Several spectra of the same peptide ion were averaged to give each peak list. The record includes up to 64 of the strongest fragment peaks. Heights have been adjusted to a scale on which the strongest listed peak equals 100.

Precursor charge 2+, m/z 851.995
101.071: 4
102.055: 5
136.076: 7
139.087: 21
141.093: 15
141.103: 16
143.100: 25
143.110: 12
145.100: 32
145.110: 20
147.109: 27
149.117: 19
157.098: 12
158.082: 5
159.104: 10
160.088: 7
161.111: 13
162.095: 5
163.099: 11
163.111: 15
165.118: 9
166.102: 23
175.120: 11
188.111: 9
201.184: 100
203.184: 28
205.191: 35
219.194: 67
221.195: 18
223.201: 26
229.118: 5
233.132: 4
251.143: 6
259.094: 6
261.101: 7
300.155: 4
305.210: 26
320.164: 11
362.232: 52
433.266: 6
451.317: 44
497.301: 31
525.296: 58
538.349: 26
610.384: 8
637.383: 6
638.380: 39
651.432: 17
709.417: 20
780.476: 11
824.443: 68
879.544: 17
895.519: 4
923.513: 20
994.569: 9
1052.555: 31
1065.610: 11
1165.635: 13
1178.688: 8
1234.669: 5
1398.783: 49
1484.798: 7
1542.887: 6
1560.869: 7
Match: [iTRAQ8plex]-GYLADVELSK[iTRAQ8plex] (confidence 99%)
PTMs: an iTRAQ 8-plex tag on the N-terminus and an iTRAQ 8-plex tag on K10; Molecular formula: C63[13C]14H127N17[15N]2O23; Calculated mass: 1701.9763 Da; Intensity explained: 43%; Species: Escherichia coli
Fragment annotation:
ion	m/z
y1	451.317
y2	538.349
y3	651.432
y4	780.476
y5	879.544
y6	994.569
y7	1065.610
y8	1178.688
b1	362.232
b2	525.296
b3	638.380
b4	709.417
b5	824.443
b6	923.513
b7	1052.555
b8	1165.635
b9-H2O	1234.669
a2	497.301
a3	610.384
a6	895.519
internal LAD	300.155
imm. E	102.055
imm. Y	136.076
whole tag	305.210

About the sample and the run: Organism(s): Escherichia coli. Ion dissociation was performed by HCD.